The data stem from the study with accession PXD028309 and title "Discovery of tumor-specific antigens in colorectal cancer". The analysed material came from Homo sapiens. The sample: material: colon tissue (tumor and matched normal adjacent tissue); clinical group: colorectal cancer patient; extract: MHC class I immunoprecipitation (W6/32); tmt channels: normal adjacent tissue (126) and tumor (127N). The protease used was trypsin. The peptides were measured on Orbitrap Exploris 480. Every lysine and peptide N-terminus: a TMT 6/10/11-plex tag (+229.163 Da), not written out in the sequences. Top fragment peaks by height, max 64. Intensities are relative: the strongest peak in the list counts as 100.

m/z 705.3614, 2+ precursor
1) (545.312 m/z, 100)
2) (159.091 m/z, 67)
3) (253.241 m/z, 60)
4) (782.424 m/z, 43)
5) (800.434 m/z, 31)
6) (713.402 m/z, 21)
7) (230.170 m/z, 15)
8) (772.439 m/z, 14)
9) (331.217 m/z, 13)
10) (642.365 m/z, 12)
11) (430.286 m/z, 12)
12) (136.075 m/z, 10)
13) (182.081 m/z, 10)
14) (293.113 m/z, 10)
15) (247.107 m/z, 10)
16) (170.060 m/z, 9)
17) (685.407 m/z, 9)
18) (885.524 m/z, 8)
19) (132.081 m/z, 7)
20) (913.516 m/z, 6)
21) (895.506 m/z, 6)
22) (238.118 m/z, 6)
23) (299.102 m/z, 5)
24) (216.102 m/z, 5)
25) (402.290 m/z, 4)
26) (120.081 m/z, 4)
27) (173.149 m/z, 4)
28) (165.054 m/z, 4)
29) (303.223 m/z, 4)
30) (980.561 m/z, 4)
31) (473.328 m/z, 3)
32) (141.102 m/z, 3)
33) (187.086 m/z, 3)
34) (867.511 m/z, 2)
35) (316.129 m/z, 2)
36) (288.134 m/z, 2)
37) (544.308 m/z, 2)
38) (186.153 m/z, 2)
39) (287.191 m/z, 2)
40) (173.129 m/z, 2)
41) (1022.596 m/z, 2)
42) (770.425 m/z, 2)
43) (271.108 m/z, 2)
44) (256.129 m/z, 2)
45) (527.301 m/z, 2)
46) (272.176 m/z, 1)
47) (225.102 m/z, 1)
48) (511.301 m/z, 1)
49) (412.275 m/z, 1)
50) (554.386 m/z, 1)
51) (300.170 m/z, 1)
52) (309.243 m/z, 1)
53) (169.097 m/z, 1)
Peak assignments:
- b3, 545.31
- immonium W, 159.09
- b6-H2O, 782.42
- b6, 800.43
- b5, 713.40
- intact tag, 230.17
- a6, 772.44
- b1, 331.22
- b4, 642.37
- b2, 430.29
- immonium Y, 136.08
- y1, 182.08
- y2-H2O, 293.11
- a5, 685.41
- a7, 885.52
- b7, 913.52
- b7-H2O, 895.51
- internal PAS-H2O, 238.12
- a2, 402.29
- a1, 303.22
- internal PA-CO, 141.10
- internal WE, 316.13
- internal WE-CO, 288.13
- internal PAS, 256.13
- b3-H2O, 527.30
- internal LW-CO, 272.18
- b2-H2O, 412.28
- internal LW, 300.17
- internal PA, 169.10
Ranked matches:
* TVDPASLWEY (prob. 0.99)
Calculated mass: 1408.7077 Da
Mass error: +0.4 ppm
Intensity explained: 75%
Precursor neutral mass: 1408.708 Da
Peptide ends: one end was not made by the enzyme